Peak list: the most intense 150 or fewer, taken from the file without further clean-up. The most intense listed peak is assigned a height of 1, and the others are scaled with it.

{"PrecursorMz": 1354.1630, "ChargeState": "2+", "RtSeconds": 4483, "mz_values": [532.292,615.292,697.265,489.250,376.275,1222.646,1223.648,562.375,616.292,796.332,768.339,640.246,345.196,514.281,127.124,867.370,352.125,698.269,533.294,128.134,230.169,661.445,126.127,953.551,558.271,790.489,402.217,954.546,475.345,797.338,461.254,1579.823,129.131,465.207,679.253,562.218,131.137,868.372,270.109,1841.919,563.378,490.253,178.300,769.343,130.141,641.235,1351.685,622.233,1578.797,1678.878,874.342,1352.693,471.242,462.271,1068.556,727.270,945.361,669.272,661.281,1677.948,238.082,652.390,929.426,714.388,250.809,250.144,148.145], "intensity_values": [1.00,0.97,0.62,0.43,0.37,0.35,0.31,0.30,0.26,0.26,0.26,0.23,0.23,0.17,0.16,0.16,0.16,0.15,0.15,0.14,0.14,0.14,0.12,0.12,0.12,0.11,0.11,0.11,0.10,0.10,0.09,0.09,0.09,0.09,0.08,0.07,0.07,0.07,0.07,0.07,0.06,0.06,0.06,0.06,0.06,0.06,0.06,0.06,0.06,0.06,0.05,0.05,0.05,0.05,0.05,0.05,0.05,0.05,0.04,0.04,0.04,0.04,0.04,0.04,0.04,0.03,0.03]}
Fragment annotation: 376.28 is y_1, 475.35 is y_2, 562.38 is y_3, 661.45 is y_4, 790.49 is y_5, 953.55 is y_6, 1222.65 is y_9, 1351.69 is y_10, 345.20 is b_1, 402.22 is b_2, 489.25 is b_3, 640.25 is b_4, 697.27 is b_5, 796.33 is b_6, 867.37 is b_7, 471.24 is b_3-H2O, 622.23 is b_4-H2O, 679.25 is b_5-H2O, 461.25 is a_3, 669.27 is a_5, 768.34 is a_6, 270.11 is PGD internal, 661.28 is PGDYEV internal, 230.17 is tag ion, 126.13 is reporter, 127.12 is reporter, 128.13 is reporter, 129.13 is reporter, 130.14 is reporter, 131.14 is reporter, 490.25 is b_3 isotope, 563.38 is y_3 isotope, 698.27 is b_5 isotope, 769.34 is a_6 isotope, 797.34 is b_6 isotope, 868.37 is b_7 isotope, 954.55 is y_6 isotope, 1223.65 is y_9 isotope, 1352.69 is y_10 isotope
Rank 1: (tmt)-DGSC(triox)GVAYVVQEPGDYEVSVK(tmt) 90%
PTMs: a TMT 6/10/11-plex tag on the N-terminus, trioxidation on C4 and a TMT 6/10/11-plex tag on K21
Molecular formula: C111[13C]8H185N25[15N]2O42S
Theoretical neutral mass: 2706.3100 Da
Explained intensity: 61%
Bonds covered: 15 of 20
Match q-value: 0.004
Order taken from the database: Y8-Q11, P13-D15

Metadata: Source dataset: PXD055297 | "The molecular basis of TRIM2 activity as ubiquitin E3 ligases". The study covers Homo sapiens and Mus musculus. Sample conditions: method: TMT isobaric labelling, high pH reversed-phase fractionation, nanoLC-MS/MS DDA; fraction: fraction 7. Cleaved with trypsin. Fragmentation was done with HCD.